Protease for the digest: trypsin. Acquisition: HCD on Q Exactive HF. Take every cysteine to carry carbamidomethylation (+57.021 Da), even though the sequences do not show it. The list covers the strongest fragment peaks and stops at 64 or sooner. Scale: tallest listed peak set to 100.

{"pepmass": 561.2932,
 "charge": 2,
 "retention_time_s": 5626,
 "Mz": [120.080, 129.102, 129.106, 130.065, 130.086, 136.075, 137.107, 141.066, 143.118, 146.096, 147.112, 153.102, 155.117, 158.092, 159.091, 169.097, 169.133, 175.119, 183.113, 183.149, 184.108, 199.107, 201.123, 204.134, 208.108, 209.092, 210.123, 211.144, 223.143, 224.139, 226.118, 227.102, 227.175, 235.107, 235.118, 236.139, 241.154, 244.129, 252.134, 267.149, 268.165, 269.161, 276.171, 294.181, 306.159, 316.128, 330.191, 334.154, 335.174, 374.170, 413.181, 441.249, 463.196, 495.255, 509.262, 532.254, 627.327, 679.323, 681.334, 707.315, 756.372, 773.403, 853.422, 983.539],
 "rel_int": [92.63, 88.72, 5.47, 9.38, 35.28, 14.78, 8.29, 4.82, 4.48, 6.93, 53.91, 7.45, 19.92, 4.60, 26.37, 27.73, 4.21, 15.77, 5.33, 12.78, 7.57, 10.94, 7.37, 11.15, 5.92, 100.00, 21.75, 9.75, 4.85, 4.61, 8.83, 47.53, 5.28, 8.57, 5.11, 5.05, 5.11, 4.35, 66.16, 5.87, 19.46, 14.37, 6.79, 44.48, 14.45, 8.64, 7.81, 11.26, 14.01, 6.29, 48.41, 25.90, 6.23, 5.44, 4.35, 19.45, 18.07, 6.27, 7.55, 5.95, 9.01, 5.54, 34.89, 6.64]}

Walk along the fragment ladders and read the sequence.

Taking the precursor at m/z 561.2932 with its charge of 2+, we get a neutral mass of 1120.572 Da.

Start at 19.018 (water plus a proton) and follow the y series from the C-terminus:
y1 147.112: +128.094 = K
y2 294.181: +147.069 = F
y3 441.249: +147.068 = F
y4 627.327: +186.078 = W
y5 756.372: +129.045 = E
y6 853.422: +97.050 = P
From the last y ion to the intact peptide (MH+): 268.16 = a gap, not read here

We read the b series from the N-terminus, starting from a proton (1.007):
b1 141.066: +140.059 = N with the terminal +26.02
b2 269.161: +128.095 = K
b4 495.255: +226.094 = a gap consistent with E + P
b5 681.334: +186.079 = W
From the last b ion to the whole peptide (MH+ - H2O): 422.23 = a gap, not read here

Sequence matched: [+26.0157]-NKPEWFFK (theoretical mass 1120.571 Da).

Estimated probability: 85%
Ion assignments:
120.08 → imm. F
129.10 → y1-H2O+
252.13 → b2-NH3+
147.11 → y1+
413.18 → PEW internal
294.18 → y2+
130.09 → y1-NH3+
853.42 → y6+
159.09 → imm. W
441.25 → y3+
627.33 → y4+
269.16 → b2+
756.37 → y5+
681.33 → b5+
276.17 → y2-H2O+
463.20 → EWF internal
707.32 → PEWFF internal
495.26 → b4+
141.07 → b1+